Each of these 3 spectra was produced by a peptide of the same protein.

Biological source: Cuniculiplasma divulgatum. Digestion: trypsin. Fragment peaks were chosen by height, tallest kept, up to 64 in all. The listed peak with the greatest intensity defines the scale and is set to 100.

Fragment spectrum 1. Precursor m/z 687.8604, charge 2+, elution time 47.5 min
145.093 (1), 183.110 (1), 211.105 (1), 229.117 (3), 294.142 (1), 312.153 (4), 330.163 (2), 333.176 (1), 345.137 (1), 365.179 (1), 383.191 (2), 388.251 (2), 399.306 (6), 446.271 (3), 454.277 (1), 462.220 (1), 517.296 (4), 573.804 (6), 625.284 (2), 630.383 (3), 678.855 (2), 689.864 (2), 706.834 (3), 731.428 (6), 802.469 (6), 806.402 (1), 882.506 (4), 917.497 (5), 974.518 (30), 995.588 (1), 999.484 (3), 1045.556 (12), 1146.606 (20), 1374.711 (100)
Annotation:
- 388.251: y3
- 517.296: y4
- 630.383: y5
- 731.428: y6
- 802.469: y7
- 917.497: y8
- 974.518: y9
- 1045.556: y10
- 1146.606: y11
- 573.804: y11(2+)
- 229.117: b2
- 330.163: b3
- 211.105: b2-H2O
- 312.153: b3-H2O
- 383.191: b4-H2O
- 678.855: prec-H2O(2+)
- 1374.711: prec
Match: EVTAGDATLEQIK
Estimated confidence: confident

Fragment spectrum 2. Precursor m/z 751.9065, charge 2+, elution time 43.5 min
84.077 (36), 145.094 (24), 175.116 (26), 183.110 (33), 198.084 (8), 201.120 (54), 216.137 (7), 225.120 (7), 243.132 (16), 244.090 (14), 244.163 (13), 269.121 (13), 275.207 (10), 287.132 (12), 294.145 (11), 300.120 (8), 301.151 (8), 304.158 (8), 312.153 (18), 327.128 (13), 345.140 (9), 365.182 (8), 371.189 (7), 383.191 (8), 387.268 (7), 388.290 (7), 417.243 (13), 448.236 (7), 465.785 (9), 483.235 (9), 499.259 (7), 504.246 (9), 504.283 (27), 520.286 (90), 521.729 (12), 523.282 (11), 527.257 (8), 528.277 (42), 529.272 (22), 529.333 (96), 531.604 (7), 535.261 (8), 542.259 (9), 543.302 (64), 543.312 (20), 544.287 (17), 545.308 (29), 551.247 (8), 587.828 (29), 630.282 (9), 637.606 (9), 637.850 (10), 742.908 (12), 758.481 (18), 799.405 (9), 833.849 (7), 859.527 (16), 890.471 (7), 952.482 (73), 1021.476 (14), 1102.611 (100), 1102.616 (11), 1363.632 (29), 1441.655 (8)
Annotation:
- 275.207: y2
- 388.290: y3
- 758.481: y6
- 859.527: y7
- 465.785: y8(2+)
- 1102.611: y10
- 637.850: y12(2+)
- 543.302: y10-NH3(2+)
- 312.153: b3-H2O
- 383.191: b4-H2O
- 201.120: a2
- 742.908: prec-H2O(2+)
- 345.140: internal TAGD
- 371.189: internal LEQ
Match: EVTAGDATLEQIKK
Estimated confidence: confident

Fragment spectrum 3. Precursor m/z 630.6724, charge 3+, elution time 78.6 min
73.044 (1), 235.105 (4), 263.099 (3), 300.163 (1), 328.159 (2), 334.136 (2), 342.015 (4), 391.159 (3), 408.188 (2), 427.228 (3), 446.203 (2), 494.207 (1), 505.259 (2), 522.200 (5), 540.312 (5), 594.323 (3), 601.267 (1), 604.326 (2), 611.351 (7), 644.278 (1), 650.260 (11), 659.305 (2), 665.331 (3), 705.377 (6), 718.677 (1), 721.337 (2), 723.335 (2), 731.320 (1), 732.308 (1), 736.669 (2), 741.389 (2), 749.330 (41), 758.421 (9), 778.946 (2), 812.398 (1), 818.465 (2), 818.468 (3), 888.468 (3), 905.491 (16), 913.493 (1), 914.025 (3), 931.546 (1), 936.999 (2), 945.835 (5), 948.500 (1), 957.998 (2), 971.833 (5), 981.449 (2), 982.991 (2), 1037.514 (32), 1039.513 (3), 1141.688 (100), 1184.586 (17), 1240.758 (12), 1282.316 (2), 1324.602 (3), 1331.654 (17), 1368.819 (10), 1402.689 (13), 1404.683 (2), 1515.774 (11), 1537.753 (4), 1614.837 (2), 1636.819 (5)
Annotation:
- 505.259: y5
- 604.326: y6
- 705.377: y7
- 818.465: y8
- 931.546: y9
- 1141.688: y11
- 1240.758: y12
- 1368.819: y13
- 778.946: y15(2+)
- 263.099: b2
- 334.136: b3
- 391.159: b4
- 522.200: b5
- 650.260: b6
- 749.330: b7
- 731.320: b7-H2O
- 732.308: b7-NH3
- 235.105: a2
- 494.207: a5
- 721.337: a7
Match: DFAGMQVPIILTVTDAAK
Estimated confidence: confident

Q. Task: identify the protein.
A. Large ribosomal subunit protein uL11 (rpl11, A0A1N5SI78).

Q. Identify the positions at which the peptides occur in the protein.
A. DFAGMQVPIILTVTDAAK (44-61), EVTAGDATLEQIK (92-104), EVTAGDATLEQIKK (92-105).

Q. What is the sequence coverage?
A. 20% of the sequence (32 out of 157 residues).